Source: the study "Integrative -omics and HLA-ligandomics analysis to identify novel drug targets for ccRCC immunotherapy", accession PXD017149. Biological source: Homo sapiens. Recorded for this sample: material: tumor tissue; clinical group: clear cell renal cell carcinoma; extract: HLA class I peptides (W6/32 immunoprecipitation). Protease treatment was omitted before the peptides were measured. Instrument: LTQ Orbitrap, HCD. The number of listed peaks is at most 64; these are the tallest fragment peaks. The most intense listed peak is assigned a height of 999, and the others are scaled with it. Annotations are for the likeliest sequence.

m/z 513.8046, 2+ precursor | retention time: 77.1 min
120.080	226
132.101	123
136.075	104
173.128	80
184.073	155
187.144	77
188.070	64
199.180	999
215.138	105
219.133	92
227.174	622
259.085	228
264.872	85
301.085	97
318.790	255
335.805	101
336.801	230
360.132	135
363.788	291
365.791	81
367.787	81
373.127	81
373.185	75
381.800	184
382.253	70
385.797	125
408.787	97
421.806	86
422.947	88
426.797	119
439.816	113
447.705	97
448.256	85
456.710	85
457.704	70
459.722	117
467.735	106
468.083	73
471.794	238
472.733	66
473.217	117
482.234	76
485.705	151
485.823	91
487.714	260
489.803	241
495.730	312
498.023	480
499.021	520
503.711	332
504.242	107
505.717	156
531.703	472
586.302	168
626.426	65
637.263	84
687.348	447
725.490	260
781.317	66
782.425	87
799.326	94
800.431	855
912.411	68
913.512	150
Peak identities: [(259.085, "y2 +HC"), (360.132, "y3 +T"), (473.217, "y4 +L"), (586.302, "y5 +L"), (687.348, "y6 +T"), (800.431, "y7 +L"), (913.512, "y8 +L"), (227.174, "b2 +LL"), (782.425, "y7-H2O"), (448.256, "y8-H2O²⁺"), (199.180, "a2")]
Assignment: LLLTLLTHC, 99%
Mods: none | Monoisotopic mass: 1025.5943 Da | Precursor error: +0.3 ppm | Matched intensity: 33% | Bond coverage: 7 of 8 | Neutral mass: 1025.595 Da | Residues whose order the peaks leave open: H8-C9